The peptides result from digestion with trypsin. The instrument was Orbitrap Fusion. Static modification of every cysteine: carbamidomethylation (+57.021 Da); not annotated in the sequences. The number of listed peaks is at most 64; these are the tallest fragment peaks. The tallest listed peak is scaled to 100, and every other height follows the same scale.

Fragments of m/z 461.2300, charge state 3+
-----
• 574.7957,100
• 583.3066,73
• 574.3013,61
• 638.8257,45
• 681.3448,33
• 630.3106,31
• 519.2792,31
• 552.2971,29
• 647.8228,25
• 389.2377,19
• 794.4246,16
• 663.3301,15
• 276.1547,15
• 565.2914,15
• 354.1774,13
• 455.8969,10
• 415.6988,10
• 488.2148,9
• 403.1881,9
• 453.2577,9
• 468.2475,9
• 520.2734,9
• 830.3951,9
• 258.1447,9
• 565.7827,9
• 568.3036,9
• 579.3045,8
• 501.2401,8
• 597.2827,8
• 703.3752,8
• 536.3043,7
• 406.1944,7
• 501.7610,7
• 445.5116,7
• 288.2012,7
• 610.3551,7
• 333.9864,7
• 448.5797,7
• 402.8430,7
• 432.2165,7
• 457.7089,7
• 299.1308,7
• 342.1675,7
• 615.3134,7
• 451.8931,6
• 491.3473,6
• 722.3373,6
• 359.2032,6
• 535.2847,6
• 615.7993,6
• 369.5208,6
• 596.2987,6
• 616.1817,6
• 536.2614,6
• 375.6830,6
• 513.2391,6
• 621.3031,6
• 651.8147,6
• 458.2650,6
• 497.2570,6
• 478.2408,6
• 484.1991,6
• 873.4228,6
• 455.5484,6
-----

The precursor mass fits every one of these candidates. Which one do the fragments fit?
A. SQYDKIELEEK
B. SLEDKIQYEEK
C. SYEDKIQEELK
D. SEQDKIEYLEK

It is D, SEQDKIEYLEK. b and y ions matched: 2 for A, 2 for B, 2 for C and 10 for D.

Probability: 0.99
Identified fragments:
258.1447	y2-H2O
276.1547	y2
342.1675	b6-H2O++
389.2377	y3
406.1944	internal IEY
415.6988	b7++
453.2577	y7-NH3++
455.5484	precursor-NH3+++
488.2148	b8-H2O++
519.2792	y8++
535.2847	y4-NH3
552.2971	y4
574.3013	y9-H2O++
574.7957	y9-NH3++
583.3066	y9++
638.8257	y10-H2O++
647.8228	y10++
663.3301	y5-H2O
681.3448	y5
794.4246	y6
830.3951	b7